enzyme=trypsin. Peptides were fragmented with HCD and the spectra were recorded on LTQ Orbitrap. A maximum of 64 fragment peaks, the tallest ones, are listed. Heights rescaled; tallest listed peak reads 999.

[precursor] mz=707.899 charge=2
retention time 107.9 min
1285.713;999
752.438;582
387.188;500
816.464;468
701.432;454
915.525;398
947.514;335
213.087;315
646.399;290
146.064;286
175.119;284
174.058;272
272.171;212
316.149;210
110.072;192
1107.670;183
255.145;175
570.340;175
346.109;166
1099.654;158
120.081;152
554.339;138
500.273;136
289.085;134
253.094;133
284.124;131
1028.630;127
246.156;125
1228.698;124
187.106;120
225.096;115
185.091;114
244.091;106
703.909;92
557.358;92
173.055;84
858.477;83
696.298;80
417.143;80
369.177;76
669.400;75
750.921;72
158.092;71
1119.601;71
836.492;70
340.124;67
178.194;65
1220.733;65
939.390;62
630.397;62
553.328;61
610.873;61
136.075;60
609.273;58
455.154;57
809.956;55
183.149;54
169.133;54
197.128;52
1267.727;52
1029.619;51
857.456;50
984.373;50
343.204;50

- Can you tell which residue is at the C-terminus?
  That is arginine (R).

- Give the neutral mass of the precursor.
  1413.783 Da, calculated as (m/z − 1.00728) × 2.

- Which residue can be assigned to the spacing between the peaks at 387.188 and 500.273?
  The gap equals 113.085 and corresponds to leucine or isoleucine (L/I), which has a residue mass of 113.084.

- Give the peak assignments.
  y1-NH3 at 158.092 | y1 at 175.119 | b2 at 187.106 | b3 at 316.149 | b4-H2O at 369.177 | b4 at 387.188 | b5 at 500.273 | y6 at 630.397 | y7 at 701.432 | y8 at 816.464 | y9 at 915.525 | y10 at 1028.630 | y11 at 1099.654 | y12 at 1228.698 | y13 at 1285.713

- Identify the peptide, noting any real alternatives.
  * (me2)-TGEAIVDAALSALR (probable)

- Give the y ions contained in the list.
  y1, y6, y7, y8, y9, y10, y11, y12 and y13.

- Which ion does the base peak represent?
  m/z: 1285.713 | Ion: y13 | Description: the last 13 residues (GEAIVDAALSALR), charge 1+

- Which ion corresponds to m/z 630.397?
  At m/z 630.397 the ion is y6, which denotes the last 6 residues (ALSALR), charge 1+.